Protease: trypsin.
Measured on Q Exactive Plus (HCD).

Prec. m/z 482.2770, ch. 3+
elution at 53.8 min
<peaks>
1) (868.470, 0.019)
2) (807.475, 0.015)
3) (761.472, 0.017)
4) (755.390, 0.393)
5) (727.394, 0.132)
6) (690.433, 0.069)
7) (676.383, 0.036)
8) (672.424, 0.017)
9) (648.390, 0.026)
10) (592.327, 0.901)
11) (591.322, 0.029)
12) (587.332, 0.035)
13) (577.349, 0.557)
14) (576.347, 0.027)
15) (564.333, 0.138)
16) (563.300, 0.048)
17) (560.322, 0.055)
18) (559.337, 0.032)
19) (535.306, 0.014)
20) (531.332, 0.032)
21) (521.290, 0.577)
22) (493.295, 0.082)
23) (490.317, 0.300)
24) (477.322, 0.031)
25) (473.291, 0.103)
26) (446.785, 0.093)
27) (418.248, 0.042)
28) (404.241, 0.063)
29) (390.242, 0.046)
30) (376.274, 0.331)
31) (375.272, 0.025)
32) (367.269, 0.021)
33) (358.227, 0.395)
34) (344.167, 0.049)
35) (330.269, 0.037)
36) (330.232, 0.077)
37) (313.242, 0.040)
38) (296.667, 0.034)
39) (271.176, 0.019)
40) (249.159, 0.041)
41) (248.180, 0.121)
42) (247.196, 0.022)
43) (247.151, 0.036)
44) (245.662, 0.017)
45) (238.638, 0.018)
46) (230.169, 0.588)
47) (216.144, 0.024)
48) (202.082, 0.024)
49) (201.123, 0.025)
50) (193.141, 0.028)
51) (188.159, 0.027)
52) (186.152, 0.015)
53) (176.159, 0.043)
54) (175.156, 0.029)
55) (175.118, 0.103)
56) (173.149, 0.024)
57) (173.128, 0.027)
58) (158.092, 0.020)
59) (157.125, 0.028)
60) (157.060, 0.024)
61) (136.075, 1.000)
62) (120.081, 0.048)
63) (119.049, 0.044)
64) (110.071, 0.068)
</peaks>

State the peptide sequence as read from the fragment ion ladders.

The precursor, m/z 482.2770 with charge state 3+, has neutral mass 1443.809 Da.

y-ion series, C-terminus onward, starting at 19.018 (water plus a proton):
y1 376.274: +357.256 = K(+229.16)
y2 490.317: +114.043 = N
y3 577.349: +87.032 = S
y4 690.433: +113.084 = L/I
How far from the last y ion to MH+? 754.38 = a gap of unknown composition

From the N-terminus, the b series, with one proton (1.007) as its origin:
b1 358.227: +357.220 = Q with the terminal +229.16
b2 521.290: +163.063 = Y
b3 592.327: +71.037 = A
b4 755.390: +163.063 = Y
b5 868.470: +113.080 = L/I
From the last b ion to the whole peptide (MH+, less water): 558.34 = a gap of unknown composition

The matching peptide is (+229.16)-QYAYLSNK(+229.16); 1443.813 Da is its calculated mass. These steps cannot tell L from I.

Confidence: 99%
Marked peaks: {"136.08": "imm Y", "592.33": "b3", "230.17": "whole tag", "521.29": "b2", "577.35": "y3", "358.23": "b1", "755.39": "b4", "376.27": "y1", "490.32": "y2", "564.33": "a3", "727.39": "a4", "473.29": "y2-NH3", "493.30": "a2", "330.23": "a1", "690.43": "y4", "560.32": "y3-NH3", "418.25": "y5-H2O²⁺", "559.34": "y3-H2O", "173.13": "internal LS-CO", "201.12": "internal LS", "202.08": "internal SN", "868.47": "b5", "245.66": "y2²⁺", "672.42": "y4-H2O"}